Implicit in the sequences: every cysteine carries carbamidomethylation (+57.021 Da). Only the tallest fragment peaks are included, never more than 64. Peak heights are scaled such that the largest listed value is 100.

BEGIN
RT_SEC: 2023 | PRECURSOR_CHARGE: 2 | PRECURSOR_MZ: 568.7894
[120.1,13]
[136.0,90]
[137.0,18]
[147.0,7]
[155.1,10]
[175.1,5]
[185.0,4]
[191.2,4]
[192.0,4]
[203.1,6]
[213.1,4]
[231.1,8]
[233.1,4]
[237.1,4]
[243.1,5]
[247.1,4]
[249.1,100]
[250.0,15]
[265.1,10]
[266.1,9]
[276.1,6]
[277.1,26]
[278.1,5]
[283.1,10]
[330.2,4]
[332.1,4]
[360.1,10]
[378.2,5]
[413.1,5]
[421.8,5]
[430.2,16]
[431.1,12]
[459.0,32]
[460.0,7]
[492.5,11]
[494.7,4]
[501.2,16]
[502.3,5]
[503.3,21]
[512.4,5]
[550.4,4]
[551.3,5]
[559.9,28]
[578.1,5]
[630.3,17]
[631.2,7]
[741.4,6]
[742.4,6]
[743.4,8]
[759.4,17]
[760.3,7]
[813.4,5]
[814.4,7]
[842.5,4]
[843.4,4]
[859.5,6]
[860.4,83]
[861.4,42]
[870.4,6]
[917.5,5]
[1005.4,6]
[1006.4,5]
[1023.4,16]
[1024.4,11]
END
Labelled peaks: 155.1 (y1 +K(+8)) | 283.1 (y2 +Q) | 430.2 (y3 +F) | 501.2 (y4 +A) | 630.3 (y5 +E) | 759.4 (y6 +E) | 860.4 (y7 +T) | 1023.4 (y8 +Y) | 512.4 (y8^2) | 277.1 (b2 +LY) | 378.2 (b3 +T) | 265.1 (y2-H2O) | 413.1 (y3-NH3) | 741.4 (y6-H2O) | 843.4 (y7-NH3) | 1005.4 (y8-H2O) | 503.3 (y8-H2O^2) | 360.1 (b3-H2O) | 249.1 (a2) | 559.9 (precursor-H2O^2) | 120.1 (F immonium) | 136.0 (Y immonium) | 502.3 (y4 iso1) | 631.2 (y5 iso1) | 760.3 (y6 iso1) | 861.4 (y7 iso1) | 1024.4 (y8 iso1)
Ranked matches:
#1 LYTEEAFQK(+8) (high, 99%)
Monoisotopic mass: 1135.5641 Da | Error: +0.1 ppm | Explained intensity: 69% | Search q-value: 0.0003 | Neutral mass: 1135.564 Da | Order not shown by the fragments: none

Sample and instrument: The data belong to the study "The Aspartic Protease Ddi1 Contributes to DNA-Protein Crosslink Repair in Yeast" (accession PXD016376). The sample originates from Saccharomyces cerevisiae. Recorded for this sample: material: chromatin fraction. Proteolysis was carried out with trypsin. Tandem mass spectra were obtained on Orbitrap Fusion by means of HCD fragmentation. MS2 resolution: low (0.5 m/z tolerance).